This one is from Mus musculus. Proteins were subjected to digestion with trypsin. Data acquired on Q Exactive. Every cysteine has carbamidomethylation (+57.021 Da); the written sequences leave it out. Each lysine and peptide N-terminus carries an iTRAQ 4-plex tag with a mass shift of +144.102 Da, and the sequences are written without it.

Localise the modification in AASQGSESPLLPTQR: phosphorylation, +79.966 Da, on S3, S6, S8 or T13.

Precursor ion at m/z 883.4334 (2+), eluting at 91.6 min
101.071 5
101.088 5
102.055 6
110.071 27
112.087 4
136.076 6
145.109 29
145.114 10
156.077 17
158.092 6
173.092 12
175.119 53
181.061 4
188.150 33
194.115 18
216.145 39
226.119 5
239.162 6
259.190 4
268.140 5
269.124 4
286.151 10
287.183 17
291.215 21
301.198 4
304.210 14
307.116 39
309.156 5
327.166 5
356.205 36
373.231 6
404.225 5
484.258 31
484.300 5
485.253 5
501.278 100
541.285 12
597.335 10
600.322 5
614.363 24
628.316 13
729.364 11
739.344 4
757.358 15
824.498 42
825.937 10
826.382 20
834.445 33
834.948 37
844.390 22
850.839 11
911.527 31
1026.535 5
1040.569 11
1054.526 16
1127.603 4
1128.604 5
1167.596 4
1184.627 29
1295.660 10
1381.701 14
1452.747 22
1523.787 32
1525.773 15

The modification resides on S3; written in full, AAS[Phospho]QGSESPLLPTQR. The observation of y10 at 1127.603 and y11 at 1184.627 is consistent with S3 and inconsistent with S6. Fits S3, not S8: y8 at 911.527, y9 at 1040.569 and y11 at 1184.627. Ion(s) y4 at 501.278, y7 at 824.498 and y8 at 911.527: match for S3, no match for T13.

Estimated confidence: near certain, 99%
Peak labels: 101.071 [imm Q], 102.055 [imm E], 112.087 [imm R-17], 145.109 [whole tag], 158.092 [y1-17], 175.119 [y1], 188.150 [a1], 216.145 [b1], 259.190 [a2], 286.151 [y2-17], 287.183 [b2], 309.156 [internal-PTQ-18], 327.166 [internal-PTQ], 356.205 [b3-98], 404.225 [y3], 484.258 [b4-98], 501.278 [y4], 541.285 [b5-98], 597.335 [y5-17], 614.363 [y5], 628.316 [b6-98], 757.358 [b7-98], 824.498 [y7], 834.445 [precursor-98^2], 834.948 [precursor-98^2 M+1], 844.390 [b8-98], 911.527 [y8], 1040.569 [y9], 1054.526 [b10-98], 1127.603 [y10], 1128.604 [y10 M+1], 1184.627 [y11], 1295.660 [y12-17], 1381.701 [y13-98], 1452.747 [y14-98]